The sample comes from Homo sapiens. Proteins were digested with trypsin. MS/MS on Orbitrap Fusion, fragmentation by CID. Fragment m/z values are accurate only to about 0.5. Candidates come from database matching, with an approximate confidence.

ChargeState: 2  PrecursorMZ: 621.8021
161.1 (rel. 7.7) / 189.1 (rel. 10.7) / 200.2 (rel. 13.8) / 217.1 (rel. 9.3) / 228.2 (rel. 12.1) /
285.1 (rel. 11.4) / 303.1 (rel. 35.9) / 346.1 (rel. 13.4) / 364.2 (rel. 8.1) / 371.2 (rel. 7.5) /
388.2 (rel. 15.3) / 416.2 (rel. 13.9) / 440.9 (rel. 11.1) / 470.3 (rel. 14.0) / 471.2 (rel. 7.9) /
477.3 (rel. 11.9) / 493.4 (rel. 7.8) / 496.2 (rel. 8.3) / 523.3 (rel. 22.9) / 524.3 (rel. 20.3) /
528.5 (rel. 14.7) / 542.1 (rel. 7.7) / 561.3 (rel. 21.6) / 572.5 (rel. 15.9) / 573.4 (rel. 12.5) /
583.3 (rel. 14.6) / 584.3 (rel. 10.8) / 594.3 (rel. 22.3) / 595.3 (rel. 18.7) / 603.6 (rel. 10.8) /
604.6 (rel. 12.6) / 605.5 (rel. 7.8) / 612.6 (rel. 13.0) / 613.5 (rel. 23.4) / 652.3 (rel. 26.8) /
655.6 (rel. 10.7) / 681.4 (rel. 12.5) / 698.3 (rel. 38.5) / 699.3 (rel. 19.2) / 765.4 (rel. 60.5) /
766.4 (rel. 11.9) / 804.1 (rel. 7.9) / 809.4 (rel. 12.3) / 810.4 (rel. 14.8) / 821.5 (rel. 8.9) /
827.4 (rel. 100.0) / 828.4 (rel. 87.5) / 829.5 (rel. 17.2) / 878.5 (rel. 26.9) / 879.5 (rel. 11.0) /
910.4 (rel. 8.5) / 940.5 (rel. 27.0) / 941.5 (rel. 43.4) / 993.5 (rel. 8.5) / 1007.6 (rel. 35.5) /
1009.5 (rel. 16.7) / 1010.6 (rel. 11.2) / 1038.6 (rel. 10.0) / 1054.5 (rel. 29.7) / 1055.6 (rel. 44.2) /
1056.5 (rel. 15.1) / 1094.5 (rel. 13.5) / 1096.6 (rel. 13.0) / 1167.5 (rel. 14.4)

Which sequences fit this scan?
STNIEDLHVSQ, 0.99

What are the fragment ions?
y7 = 827.4, y6 = 698.3, b3 = 303.1, y9 = 1054.5, y8 = 940.5, y6 isotope = 699.3, b9 = 1009.5, a4 = 388.2, y7-17 = 810.4, y5 = 583.3, y4 = 470.3, b4 = 416.2, b10 = 1096.6, y6-17 = 681.4, y7-18 = 809.4, b3-18 = 285.1, b9 isotope = 1010.6, b2 = 189.1, y2-17 = 217.1, b8 = 910.4, a2 = 161.1

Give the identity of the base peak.
m/z 827.4 is due to y7, that is, the last 7 residues (EDLHVSQ), charge 1+.